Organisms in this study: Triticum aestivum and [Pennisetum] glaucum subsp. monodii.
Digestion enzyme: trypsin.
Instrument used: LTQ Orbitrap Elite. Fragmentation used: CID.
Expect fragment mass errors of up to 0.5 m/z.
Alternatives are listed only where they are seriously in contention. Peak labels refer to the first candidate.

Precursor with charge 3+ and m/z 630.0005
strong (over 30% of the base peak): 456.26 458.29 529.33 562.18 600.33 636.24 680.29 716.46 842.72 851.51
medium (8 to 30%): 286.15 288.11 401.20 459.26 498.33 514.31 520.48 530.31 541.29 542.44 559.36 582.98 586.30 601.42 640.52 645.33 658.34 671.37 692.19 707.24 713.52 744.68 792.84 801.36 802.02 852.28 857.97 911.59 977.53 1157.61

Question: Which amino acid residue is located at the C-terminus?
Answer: R = arginine.

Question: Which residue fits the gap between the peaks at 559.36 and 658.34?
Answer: The residue mass of valine (V) is 99.07, which matches the gap of 98.98.

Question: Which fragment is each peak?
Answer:
288.11 → y(2)+ +LR
401.20 → y(3)+ +L
458.29 → y(4)+ +G
529.33 → y(5)+ +A
600.33 → y(6)+ +A
713.52 → y(7)+ +L
911.59 → y(9)+ +PT
456.26 → y(9)++
802.02 → y(16)++
851.51 → y(17)++ +V
286.15 → b(3)+ +SVV
559.36 → b(6)+ +SDA
658.34 → b(7)+ +V
977.53 → b(10)+ +M[Oxidation]GD
680.29 → b(14)++
744.68 → b(16)++ +AG
801.36 → b(17)++ +L
541.29 → b(6)-H2O+
671.37 → b(14)-H2O++
459.26 → y(4)+ isotope
530.31 → y(5)+ isotope
601.42 → y(6)+ isotope

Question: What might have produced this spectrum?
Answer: SVVSDAVM[Oxidation]GDPTLAAGLLR 0.99

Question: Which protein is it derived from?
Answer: Peroxidase (LOC123151125, A0A3B6RH96, Triticum aestivum), residues 46 to 64.

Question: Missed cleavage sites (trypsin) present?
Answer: Missed sites: 0.